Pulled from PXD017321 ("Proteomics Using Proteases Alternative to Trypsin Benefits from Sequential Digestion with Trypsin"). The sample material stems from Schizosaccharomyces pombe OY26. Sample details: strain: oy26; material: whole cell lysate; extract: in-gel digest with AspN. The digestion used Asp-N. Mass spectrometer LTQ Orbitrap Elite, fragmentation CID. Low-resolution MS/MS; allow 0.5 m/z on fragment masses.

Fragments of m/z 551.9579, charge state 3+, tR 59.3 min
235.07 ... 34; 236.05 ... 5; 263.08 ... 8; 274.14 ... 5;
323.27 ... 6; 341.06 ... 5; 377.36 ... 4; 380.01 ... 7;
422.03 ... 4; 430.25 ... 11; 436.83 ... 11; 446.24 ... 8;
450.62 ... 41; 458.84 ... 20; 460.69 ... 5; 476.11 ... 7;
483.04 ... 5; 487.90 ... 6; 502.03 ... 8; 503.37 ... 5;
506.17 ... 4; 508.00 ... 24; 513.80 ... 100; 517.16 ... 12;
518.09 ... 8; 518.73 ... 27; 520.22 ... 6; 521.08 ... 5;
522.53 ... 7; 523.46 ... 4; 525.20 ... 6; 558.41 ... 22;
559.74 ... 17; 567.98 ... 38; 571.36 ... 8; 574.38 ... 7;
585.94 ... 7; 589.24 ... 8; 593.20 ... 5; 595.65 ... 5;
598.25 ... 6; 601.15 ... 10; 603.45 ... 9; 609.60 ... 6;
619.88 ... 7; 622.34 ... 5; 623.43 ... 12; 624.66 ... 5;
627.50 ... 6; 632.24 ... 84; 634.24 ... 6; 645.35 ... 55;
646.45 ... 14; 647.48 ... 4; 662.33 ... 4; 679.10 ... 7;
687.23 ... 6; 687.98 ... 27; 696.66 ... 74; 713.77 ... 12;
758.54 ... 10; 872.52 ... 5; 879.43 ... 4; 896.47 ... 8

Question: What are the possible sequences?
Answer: {"DFEKVYNLSKRPTG": "99%"}

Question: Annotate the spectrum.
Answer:
235.07: a2
263.08: b2
274.14: y3
323.27: y6(2+)
430.25: y4
436.83: y8(2+)
513.80: y13(3+)
518.73: y9(2+)
520.22: b4
558.41: y5
567.98: y10(2+)
632.24: y11(2+)
645.35: y6
646.45: y6+i
696.66: y12(2+)
758.54: y7
872.52: y8
879.43: b7-NH3
896.47: b7